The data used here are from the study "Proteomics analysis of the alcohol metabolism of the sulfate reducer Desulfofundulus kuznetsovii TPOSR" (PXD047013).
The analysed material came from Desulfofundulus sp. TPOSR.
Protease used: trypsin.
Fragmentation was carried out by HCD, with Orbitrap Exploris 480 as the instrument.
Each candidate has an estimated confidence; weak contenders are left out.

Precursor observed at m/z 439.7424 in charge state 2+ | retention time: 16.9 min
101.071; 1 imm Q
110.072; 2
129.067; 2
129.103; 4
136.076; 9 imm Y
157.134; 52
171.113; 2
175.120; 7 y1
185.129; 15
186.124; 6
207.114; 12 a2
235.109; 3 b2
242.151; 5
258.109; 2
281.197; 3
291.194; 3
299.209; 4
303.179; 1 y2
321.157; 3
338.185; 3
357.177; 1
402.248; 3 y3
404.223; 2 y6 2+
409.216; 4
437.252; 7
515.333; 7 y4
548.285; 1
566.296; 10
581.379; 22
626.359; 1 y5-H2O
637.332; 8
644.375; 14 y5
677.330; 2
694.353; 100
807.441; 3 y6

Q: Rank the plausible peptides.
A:
1. AYELVQR | near certain, 99%